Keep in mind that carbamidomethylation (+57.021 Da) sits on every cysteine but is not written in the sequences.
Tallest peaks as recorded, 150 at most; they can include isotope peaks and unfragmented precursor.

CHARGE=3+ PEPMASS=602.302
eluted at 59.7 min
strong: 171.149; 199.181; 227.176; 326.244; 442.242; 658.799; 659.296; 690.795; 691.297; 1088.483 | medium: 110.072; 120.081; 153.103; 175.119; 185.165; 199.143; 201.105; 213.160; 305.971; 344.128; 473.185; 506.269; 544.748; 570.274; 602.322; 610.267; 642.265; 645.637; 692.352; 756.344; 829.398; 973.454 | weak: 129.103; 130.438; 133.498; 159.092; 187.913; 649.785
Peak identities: 175.119 [y1 +R] | 570.274 [y4 +FTM[Oxidation]] | 756.344 [y5 +W] | 642.265 [y10++] | 690.795 [y11++ +P] | 227.176 [b2 +LL] | 326.244 [b3 +V] | 506.269 [y4-CH4SO] | 692.352 [y5-CH4SO] | 1088.483 [y9-CH4SO] | 610.267 [y10-CH4SO++] | 658.799 [y11-CH4SO++] | 199.181 [a2] | 171.149 [int. VV-CO] | 185.165 [int. LV-CO] | 199.143 [int. VV] | 213.160 [int. LV] | 344.128 [int. PMD] | 110.072 [immonium H] | 120.081 [immonium F] | 159.092 [immonium W] | 659.296 [y11-CH4SO++ 13C] | 691.297 [y11++ 13C]
Peptide: LLVVPMDGSHWFTM[Oxidation]R [almost certain]
Molecular formula: C82H125N21O21S2
Calculated mass: 1803.8800 Da
Explained intensity: 81%
Cleavages seen: 7 of 14
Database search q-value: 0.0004
Source protein: UDP-glucuronosyltransferase 1A9 (UGT1A9, O60656)
Order not fixed by the main ion series: M6-H10, F12-M14

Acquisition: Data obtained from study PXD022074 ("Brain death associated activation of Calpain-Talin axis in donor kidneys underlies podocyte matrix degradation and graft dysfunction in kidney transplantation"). The sample was sourced from Homo sapiens. The proteins were cleaved with trypsin. What were the spectra measured on? Q Exactive HF.